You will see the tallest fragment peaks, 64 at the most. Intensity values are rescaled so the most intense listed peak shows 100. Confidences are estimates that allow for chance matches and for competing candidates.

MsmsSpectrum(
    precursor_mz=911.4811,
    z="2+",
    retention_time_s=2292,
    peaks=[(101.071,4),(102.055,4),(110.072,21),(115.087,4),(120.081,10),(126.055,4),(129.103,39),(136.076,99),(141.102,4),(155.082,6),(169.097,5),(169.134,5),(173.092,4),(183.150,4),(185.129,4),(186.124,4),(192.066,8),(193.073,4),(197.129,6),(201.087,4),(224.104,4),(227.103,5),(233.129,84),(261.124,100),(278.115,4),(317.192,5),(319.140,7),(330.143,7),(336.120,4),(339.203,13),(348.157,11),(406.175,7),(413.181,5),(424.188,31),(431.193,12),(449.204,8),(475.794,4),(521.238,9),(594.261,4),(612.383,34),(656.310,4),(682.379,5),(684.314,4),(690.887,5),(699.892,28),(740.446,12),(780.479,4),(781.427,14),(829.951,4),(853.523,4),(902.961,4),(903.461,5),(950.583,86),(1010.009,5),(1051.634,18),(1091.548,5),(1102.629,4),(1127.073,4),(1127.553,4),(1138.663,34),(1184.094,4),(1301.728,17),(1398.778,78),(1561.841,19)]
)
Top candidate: YPYPYSTPIQPVVRAA
Reliability: 99%
PTMs: none; Elemental formula: C87H128N20O23; Theoretical neutral mass: 1820.9461 Da; Intensity explained: 79%; Protein: Endocuticle structural glycoprotein SgAbd-9-like (LOC103507705, A0A3Q0IPQ4); Protein positions: 173-188; Order not fixed by the main ion series: P11-V13, R14-A16
Assigned peaks:
ion	m/z
b2	261.124
imm Y	136.076
y9	950.583
a2	233.129
y13	1398.778
y6	612.383
y11	1138.663
b3	424.188
y13++	699.892
y14	1561.841
y10	1051.634
y12	1301.728
y14++	781.427
int PIQ	339.203
y7	740.446
int PYS	348.157
b4	521.238
int PYST	449.204
b3-H2O	406.175
int PYS-H2O	330.143
int PV	197.129
precursor-NH3++ isotope	903.461
y3	317.192
int PV-CO	169.134
y13-H2O++	690.887
precursor-NH3++	902.961
a5	656.310
y9++	475.794
y8	853.523
imm Q	101.071
y15++	829.951
b5	684.314

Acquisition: The sample was sourced from Diaphorina citri. Peptides extracted with phenol, chloroform/methanol or TCA/acetone methods, separated by centrifugal ultrafiltration, desalted, and analysed by high-resolution LC-MS/MS on an Orbitrap Fusion Lumos. A protease was not used on the sample before the peptides were measured. Instrument = Orbitrap Fusion Lumos.